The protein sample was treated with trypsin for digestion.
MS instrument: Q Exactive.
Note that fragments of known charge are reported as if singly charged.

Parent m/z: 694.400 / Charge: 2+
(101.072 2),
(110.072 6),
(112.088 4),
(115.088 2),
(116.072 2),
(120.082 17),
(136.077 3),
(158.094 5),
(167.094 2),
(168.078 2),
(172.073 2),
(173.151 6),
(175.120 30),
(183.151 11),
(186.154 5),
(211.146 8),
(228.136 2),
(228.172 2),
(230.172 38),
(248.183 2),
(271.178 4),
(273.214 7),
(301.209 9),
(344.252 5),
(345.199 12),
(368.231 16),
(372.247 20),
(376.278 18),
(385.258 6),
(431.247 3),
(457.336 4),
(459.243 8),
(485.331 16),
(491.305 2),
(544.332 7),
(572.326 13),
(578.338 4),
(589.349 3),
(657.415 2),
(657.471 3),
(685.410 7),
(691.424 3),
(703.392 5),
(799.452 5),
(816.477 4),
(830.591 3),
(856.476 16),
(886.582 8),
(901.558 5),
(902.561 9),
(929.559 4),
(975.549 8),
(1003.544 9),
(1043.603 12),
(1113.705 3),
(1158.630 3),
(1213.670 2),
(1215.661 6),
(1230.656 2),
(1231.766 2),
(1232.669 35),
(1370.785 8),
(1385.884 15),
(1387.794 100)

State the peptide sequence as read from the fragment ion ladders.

In neutral form, the 2+ precursor at m/z 694.400 has a mass of 1386.785 Da.

y series, C-terminal end first, starting from the mass of water plus a proton (19.018):
y1 175.120: +156.102 = R
y3 385.258: +210.138 = maybe L/I + P; order not shown
y5 589.349: +204.091 = maybe F + G; order not shown
y6 703.392: +114.043 = N
y7 816.477: +113.085 = L/I
y8 929.559: +113.082 = L/I
y9 1043.603: +114.044 = N
MH+ minus the last y ion: 344.19 = D with the terminal +229.16

b ions in order from the N-terminus, measured from a proton (1.007):
b1 345.199: +344.192 = D with the terminal +229.16
b2 459.243: +114.044 = N
b3 572.326: +113.083 = L/I
b4 685.410: +113.084 = L/I
b5 799.452: +114.042 = N
b6 856.476: +57.024 = G
b7 1003.544: +147.068 = F
From the last b ion up to MH+ less water: 366.24 = a gap of unknown composition

Sequence with mass gaps: [+229.1629]-DNLLNGF[210.138]R. Each L may be isoleucine.

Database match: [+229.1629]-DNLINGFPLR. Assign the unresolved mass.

PL weighs 210.137, for the gap of 210.138.
Total: 1386.782 Da calculated, 1386.785 Da from the precursor.

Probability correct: 99%
Ion assignments: 112.088 [imm R-NH3], 120.082 [imm F], 158.094 [y(1)-NH3], 175.120 [y(1)], 230.172 [whole tag], 271.178 [y(2)-NH3], 345.199 [b(1)], 368.231 [y(3)-NH3], 385.258 [y(3)], 431.247 [a(2)], 459.243 [b(2)], 544.332 [a(3)], 572.326 [b(3)], 589.349 [y(5)], 657.415 [a(4)], 685.410 [b(4)], 703.392 [y(6)], 799.452 [b(5)], 816.477 [y(7)], 856.476 [b(6)], 929.559 [y(8)], 975.549 [a(7)], 1003.544 [b(7)], 1043.603 [y(9)], 1387.794 [precursor]